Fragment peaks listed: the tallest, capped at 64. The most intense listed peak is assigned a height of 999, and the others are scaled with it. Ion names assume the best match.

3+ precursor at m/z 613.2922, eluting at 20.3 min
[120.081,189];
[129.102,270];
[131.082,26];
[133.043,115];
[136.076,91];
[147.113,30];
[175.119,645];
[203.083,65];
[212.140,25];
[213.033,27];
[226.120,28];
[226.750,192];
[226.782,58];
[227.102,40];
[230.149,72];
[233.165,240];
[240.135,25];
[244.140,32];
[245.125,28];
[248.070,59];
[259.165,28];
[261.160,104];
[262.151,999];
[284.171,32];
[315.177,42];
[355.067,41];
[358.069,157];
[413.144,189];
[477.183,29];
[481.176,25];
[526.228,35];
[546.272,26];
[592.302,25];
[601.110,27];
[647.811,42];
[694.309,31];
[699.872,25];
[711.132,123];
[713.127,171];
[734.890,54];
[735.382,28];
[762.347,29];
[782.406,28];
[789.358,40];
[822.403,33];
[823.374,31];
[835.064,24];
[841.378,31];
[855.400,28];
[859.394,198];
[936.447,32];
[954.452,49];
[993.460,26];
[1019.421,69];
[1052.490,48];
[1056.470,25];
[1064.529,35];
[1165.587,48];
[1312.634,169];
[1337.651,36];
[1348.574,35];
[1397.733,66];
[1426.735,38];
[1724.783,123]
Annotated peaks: {"175.119": "y_1 +R", "262.151": "y_2 +S", "413.144": "y_3 +C(triox)", "526.228": "y_4 +I", "1056.470": "y_9", "1348.574": "y_11 +YE", "789.358": "y_13 2+ +TK", "1724.783": "y_14 +F", "261.160": "b_2 +IF", "782.406": "b_6", "954.452": "b_8 +GD", "592.302": "b_10 2+ +KT", "1312.634": "b_11 +E", "244.140": "y_2-H2O", "245.125": "y_2-NH3", "822.403": "b_7-NH3", "936.447": "b_8-H2O", "1165.587": "b_10-H2O", "823.374": "b_14-H2O 2+", "233.165": "a_2", "212.140": "int. TK-H2O", "230.149": "int. TK", "120.081": "immonium F", "136.076": "immonium Y"}
Assignment: IFTKYEGDKTEIC(triox)SR
Assignment confidence: 0.90
Modifications: trioxidation on C13
Molecular formula: C78H124N20O29S
Error: -0.9 ppm
Explained intensity: 57%
Bond coverage: 10 of 14

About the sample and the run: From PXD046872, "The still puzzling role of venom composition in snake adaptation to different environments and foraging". Pooled venom per species (30 µg) reduced, alkylated, FASP trypsin digestion, StageTip C18 desalting; 100 ng injected in triplicate on PepMap Neo C18 nanoLC, Orbitrap Exploris 480, positive DDA top-20 HCD. Sample details: material: venom (pooled per species); extract: in-solution tryptic digest (FASP); setting: wild-caught, Amazon rainforest. The proteins were cleaved with trypsin. MS instrument: Orbitrap Exploris 480.